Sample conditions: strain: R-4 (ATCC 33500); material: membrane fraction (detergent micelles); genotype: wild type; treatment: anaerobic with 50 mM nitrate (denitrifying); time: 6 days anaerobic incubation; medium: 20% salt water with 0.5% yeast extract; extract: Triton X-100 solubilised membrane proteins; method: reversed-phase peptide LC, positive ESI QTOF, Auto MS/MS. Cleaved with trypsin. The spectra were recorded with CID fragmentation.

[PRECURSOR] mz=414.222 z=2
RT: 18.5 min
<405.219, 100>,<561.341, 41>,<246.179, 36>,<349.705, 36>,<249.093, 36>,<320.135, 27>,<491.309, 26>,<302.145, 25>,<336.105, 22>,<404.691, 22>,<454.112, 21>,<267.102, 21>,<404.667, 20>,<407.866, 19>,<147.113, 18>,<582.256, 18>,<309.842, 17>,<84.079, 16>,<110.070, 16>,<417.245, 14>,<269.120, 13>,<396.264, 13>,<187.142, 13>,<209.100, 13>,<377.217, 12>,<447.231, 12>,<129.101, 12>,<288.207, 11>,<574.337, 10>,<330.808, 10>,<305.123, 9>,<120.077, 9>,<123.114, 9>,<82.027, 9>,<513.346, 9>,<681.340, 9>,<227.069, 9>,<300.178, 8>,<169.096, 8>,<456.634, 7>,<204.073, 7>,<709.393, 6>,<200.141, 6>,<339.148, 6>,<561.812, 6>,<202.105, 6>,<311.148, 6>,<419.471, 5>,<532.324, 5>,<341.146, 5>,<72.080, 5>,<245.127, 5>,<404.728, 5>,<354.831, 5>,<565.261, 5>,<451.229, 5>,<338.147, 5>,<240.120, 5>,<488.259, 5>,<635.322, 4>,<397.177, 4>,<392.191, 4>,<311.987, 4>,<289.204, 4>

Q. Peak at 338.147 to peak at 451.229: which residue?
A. Taking the difference yields 113.082, in agreement with leucine or isoleucine (L/I), residue mass 113.084.

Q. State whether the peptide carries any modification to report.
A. No.

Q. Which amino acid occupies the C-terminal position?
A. Lysine (K).

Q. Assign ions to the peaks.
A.
* 147.113 = y1
* 246.179 = y2
* 377.217 = y3
* 561.341 = y5
* 349.705 = y6^2
* 338.147 = b3
* 451.229 = b4
* 681.340 = b6
* 129.101 = y1-H2O
* 249.093 = b2-H2O
* 320.135 = b3-H2O
* 405.219 = p-H2O^2
* 72.080 = immonium V
* 84.079 = immonium K-NH3
* 110.070 = immonium H

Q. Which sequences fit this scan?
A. EHALMVK
Estimated confidence: 90%
Other contenders: n/a